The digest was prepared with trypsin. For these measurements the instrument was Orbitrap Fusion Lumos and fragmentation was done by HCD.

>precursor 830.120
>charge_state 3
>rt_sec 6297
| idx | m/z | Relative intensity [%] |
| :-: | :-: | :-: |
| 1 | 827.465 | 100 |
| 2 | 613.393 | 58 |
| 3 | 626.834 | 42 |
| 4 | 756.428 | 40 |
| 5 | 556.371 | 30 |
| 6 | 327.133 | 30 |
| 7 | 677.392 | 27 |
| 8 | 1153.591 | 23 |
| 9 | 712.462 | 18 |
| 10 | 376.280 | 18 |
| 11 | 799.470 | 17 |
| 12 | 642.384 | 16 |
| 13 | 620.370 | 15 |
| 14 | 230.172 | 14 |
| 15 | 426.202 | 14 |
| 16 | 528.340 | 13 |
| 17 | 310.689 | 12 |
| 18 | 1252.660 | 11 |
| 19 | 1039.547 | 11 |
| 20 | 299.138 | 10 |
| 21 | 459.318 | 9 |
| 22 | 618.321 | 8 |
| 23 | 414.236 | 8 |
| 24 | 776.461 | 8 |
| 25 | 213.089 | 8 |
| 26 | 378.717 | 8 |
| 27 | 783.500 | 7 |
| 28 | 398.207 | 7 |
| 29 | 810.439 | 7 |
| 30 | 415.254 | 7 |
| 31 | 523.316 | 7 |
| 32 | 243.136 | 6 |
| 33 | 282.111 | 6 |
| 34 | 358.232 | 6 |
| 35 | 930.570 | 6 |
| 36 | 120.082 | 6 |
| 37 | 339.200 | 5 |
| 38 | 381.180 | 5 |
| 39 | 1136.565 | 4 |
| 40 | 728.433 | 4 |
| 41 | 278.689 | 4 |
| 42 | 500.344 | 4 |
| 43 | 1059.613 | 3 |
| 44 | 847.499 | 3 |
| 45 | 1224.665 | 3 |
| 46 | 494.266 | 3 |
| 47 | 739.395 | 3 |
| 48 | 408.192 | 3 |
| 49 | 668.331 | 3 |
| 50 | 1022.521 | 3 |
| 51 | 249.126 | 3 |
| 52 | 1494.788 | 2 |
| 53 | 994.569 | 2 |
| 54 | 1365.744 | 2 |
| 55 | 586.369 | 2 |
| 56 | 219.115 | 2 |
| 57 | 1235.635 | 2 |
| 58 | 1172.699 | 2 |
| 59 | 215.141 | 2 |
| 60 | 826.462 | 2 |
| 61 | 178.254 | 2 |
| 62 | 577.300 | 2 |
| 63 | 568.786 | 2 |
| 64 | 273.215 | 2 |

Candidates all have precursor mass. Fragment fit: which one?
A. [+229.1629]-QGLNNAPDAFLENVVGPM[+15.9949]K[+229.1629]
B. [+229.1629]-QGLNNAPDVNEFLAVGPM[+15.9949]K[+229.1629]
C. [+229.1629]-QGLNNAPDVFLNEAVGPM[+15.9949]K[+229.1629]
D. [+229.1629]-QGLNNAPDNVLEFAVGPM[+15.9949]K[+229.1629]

The peptide is [+229.1629]-QGLNNAPDNVLEFAVGPM[+15.9949]K[+229.1629] (D).

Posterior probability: 0.99
Matched peaks:
F immonium 120.082
internal PD 213.089
internal LE-CO 215.141
internal FA 219.115
cleaved tag 230.172
internal LE 243.136
y3-CH4SO++ 278.689
y3++ 310.689
internal PDN 327.133
y4++ 339.200
b1 358.232
y1 376.280
b2 415.254
internal PDNV 426.202
y2-CH4SO 459.318
a3 500.344
y2 523.316
b3 528.340
y3-CH4SO 556.371
y4-CH4SO 613.393
y3 620.370
b4 642.384
internal PDNVLE 668.331
y4 677.392
y5-CH4SO 712.462
a5 728.433
b5-NH3 739.395
b5 756.428
y5 776.461
y6-CH4SO 783.500
a6 799.470
b6-NH3 810.439
b6 827.465
y6 847.499
y7-CH4SO 930.570
y7 994.569
b8-NH3 1022.521
b8 1039.547
y8-CH4SO 1059.613
b9-NH3 1136.565
b9 1153.591
y9-CH4SO 1172.699
a10 1224.665
b10-NH3 1235.635
b10 1252.660
b11 1365.744
b12 1494.788